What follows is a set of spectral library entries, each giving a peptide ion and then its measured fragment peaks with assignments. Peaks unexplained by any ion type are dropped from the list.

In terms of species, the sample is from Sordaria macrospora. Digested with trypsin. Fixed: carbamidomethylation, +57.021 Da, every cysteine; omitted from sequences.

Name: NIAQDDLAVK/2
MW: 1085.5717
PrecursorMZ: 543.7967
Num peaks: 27
86.097 21 L/I immonium
87.056 1 a1
88.040 12 D immonium
129.103 2 y1-H2O
130.087 1 y1-NH3
147.113 4 y1
185.129 1 internal IA
200.141 100 a2
211.109 2 b2-NH3
228.135 23 b2
246.183 4 y2
282.146 1 b3-NH3
299.173 6 b3
300.156 2 internal DLA
317.220 6 y3
344.148 3 internal DDL
359.121 2 internal QDD
415.183 5 internal DDLA
430.159 3 internal AQDD
430.306 6 y4
472.207 1 internal QDDL
525.236 1 b5-NH3
660.359 9 y6
770.401 2 y7-H2O
771.396 6 y7-NH3
788.418 11 y7
859.458 55 y8
Conf.: 0.90

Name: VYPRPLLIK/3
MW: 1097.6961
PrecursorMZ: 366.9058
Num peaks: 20
86.097 47 L/I immonium
129.102 22 y1-H2O
130.086 27 y1-NH3
136.076 100 Y immonium
147.113 38 y1
183.150 1 internal PL-CO
211.144 1 internal PL
235.144 54 a2
254.160 13 internal PR
260.196 11 y2
263.139 4 b2
324.228 3 internal PLL
373.282 1 y3
418.789 33 y7^2+
464.299 12 internal PRPL
500.319 4 y8^2+
577.380 57 internal PRPLL
583.418 3 y5
690.466 24 internal PRPLLI
836.560 1 y7
Conf.: 0.99